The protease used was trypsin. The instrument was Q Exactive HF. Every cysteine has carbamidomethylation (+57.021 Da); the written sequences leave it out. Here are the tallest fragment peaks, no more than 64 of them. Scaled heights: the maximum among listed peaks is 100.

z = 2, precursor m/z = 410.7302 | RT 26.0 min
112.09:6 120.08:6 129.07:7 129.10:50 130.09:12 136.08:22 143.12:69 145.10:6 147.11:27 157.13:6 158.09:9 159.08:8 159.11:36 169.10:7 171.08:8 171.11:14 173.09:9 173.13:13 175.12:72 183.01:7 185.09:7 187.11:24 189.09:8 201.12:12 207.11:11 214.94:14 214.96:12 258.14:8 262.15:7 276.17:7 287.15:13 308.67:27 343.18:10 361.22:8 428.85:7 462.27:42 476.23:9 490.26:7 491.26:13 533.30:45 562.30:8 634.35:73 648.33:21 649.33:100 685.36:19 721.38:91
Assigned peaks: y1 (175.12), y2 (262.15), y3 (361.22), y4 (462.27), y5 (533.30), y6 (634.35), y7 (721.38), b2 (187.11), y1-NH3 (158.09), y6-H2O++ (308.67), b2-H2O (169.10), a2 (159.11), TA-CO internal (145.10), ST-H2O internal (171.08), TA internal (173.09), TV-CO internal (173.13), ST internal (189.09), TV internal (201.12), R-NH3 immonium (112.09)
Possible identities: {"VSTATVSR": "99%"}
PTMs: none | Elemental formula: C33H61N11O13 | Precursor error: +1.0 ppm | Matched intensity: 51% | Precursor neutral mass: 819.446 Da